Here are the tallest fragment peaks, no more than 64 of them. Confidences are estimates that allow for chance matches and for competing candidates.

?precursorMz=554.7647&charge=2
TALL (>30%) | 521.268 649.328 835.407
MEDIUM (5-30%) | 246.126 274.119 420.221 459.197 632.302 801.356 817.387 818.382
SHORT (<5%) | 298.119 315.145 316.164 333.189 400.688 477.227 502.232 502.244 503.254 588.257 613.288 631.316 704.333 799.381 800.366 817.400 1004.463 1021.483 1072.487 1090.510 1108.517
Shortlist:
- SWWQTSTGR, probability 0.99
Formula: C49H69N15O15
Matched intensity: 89%
Bond coverage: 6 of 8
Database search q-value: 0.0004
Precursor neutral mass: 1107.515 Da
Order taken from the database: T7-R9
Fragment annotation: 333.19 (y3) | 420.22 (y4) | 521.27 (y5) | 649.33 (y6) | 835.41 (y7) | 1021.48 (y8) | 274.12 (b2) | 588.26 (b4) | 316.16 (y3-NH3) | 503.25 (y5-H2O) | 631.32 (y6-H2O) | 632.30 (y6-NH3) | 817.40 (y7-H2O) | 818.38 (y7-NH3) | 1004.46 (y8-NH3) | 502.24 (y8-H2O++) | 246.13 (a2) | 1108.52 (parent) | 315.15 (int. WQ)

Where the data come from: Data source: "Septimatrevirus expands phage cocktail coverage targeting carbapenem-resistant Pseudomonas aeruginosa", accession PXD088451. The peptides come from proteins digested with trypsin. Acquisition was done on timsTOF HT.